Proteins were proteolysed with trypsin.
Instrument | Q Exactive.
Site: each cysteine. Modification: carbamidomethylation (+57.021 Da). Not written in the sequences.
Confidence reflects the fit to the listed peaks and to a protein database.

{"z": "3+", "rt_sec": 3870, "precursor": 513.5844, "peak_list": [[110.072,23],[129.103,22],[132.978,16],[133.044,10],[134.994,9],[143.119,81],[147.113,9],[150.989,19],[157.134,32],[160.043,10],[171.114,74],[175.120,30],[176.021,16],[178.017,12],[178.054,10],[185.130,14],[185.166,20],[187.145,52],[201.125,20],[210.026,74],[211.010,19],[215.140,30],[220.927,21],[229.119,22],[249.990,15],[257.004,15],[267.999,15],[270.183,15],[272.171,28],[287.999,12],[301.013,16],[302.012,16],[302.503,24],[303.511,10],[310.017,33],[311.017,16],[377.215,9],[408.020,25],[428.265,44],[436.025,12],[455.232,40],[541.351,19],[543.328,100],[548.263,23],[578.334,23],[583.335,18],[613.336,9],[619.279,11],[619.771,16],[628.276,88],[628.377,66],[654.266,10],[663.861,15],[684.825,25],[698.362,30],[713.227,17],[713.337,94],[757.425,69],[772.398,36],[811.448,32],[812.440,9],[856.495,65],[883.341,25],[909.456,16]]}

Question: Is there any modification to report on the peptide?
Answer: The answer is no.

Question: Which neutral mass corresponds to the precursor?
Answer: Evaluating 3 × (m/z − 1.00728) gives 1537.731 Da.

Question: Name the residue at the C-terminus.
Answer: Arginine, symbol R.

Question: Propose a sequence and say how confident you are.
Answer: LGICGEHGGDPASIR (99%)

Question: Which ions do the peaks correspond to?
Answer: y1 (175.120) | y5 (543.328) | y5(2+) (272.171) | y8 (772.398) | y9 (909.456) | y9(2+) (455.232) | y11(2+) (548.263) | y12(2+) (628.276) | y13(2+) (684.825) | y14(2+) (713.337) | b2 (171.114) | y4-H2O (428.265) | y12-H2O(2+) (619.279) | y12-NH3(2+) (619.771) | a2 (143.119) | int(SI) (201.125) | imm(H) (110.072) | imm(C(cam)) (133.044)

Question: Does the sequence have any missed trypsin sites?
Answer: No, none.

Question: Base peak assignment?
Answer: m/z 543.328 is identified as y5, representing the last 5 residues (PASIR), charge 1+.

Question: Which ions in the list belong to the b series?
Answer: b2.